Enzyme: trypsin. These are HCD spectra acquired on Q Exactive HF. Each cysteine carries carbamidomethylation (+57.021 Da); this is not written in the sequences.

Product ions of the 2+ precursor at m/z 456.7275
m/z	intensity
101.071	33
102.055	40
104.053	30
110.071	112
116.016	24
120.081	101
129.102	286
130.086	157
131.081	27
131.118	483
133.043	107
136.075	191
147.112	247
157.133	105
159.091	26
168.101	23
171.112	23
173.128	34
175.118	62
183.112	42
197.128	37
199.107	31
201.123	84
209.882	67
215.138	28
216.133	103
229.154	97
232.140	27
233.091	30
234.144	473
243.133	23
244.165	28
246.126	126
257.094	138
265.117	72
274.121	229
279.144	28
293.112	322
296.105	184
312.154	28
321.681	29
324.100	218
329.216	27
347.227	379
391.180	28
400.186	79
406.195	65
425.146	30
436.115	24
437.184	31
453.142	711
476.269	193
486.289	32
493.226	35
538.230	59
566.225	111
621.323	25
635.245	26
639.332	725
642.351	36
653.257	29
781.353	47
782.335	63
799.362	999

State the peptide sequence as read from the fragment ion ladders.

Precursor m/z 456.7275, charge 2+, neutral mass 911.440 Da.

Series: y; read from: C-terminus; start: water plus a proton (19.018):
y1 147.112: +128.094 = K
y2 234.144: +87.032 = S
y3 347.227: +113.083 = L/I
y4 476.269: +129.042 = E
y5 639.332: +163.063 = Y
y6 799.362: +160.030 = C(+57.02)
Taking the last y ion from MH+ leaves 113.09 = L/I

b ladder, starting at 1.007 for a proton, read from the N-terminus:
b2 274.121: +273.114 = a gap that could be C(+57.02) + L/I, or S + W
b3 437.184: +163.063 = Y
b4 566.225: +129.041 = E
Step from the last b ion to MH+ less water: 328.21 = a stretch of undetermined residues

The match is ICYEISK (calculated mass 911.442 Da). Note that the steps do not separate L from I.

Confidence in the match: confident, 99%
What each peak is:
147.11: y1 +K
234.14: y2 +S
347.23: y3 +I
476.27: y4 +E
639.33: y5 +Y
799.36: y6 +C
400.19: y6++
274.12: b2 +IC
437.18: b3 +Y
566.23: b4 +E
129.10: y1-H2O
130.09: y1-NH3
216.13: y2-H2O
329.22: y3-H2O
621.32: y5-H2O
781.35: y6-H2O
782.34: y6-NH3
391.18: y6-H2O++
246.13: a2
538.23: a4
173.13: internal IS-CO
183.11: internal IS-H2O
201.12: internal IS
215.14: internal EI-CO
243.13: internal EI
265.12: internal YE-CO
293.11: internal YE
296.11: internal CY-CO
324.10: internal CY
406.20: internal YEI
453.14: internal CYE
493.23: internal YEIS
102.06: imm. E
133.04: imm. C(cam)
136.08: imm. Y